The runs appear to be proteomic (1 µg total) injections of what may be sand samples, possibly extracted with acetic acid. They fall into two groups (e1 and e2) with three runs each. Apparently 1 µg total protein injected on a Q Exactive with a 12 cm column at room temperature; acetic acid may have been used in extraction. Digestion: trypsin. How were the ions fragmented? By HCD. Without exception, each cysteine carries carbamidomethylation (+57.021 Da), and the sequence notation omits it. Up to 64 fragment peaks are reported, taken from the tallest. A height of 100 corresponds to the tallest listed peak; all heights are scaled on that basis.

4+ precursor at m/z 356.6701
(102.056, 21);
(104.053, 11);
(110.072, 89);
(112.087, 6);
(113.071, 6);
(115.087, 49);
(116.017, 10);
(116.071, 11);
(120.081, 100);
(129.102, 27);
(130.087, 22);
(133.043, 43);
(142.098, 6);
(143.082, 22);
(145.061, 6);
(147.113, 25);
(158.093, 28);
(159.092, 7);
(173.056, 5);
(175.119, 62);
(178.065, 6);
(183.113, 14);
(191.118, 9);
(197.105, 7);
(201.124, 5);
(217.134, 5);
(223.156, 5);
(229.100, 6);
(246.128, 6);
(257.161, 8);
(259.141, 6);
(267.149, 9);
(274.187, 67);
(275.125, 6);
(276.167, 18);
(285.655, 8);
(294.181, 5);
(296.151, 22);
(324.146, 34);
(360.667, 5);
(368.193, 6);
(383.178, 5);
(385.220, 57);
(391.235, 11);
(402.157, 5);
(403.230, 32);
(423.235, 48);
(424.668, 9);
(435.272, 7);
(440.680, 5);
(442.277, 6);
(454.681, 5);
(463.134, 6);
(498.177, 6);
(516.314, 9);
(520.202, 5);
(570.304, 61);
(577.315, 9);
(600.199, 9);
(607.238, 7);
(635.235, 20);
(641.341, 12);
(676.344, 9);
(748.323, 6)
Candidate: DGGMHHICIEVR - 99%
PTMs: only the fixed ones
Mass error: +1.2 ppm
Explained intensity: 43%
Observed mass: 1422.651 Da
Peaks accounted for: 102.056 E immonium, 104.053 M immonium, 110.072 H immonium, 112.087 R-NH3 immonium, 133.043 C(cam) immonium, 145.061 a2, 158.093 y1-NH3, 173.056 b2, 175.119 y1, 257.161 y2-NH3, 274.187 y2, 385.220 y3-H2O, 403.230 y3, 454.681 b8++, 498.177 b5, 516.314 y4, 607.238 a6, 635.235 b6, 676.344 y5, 748.323 b7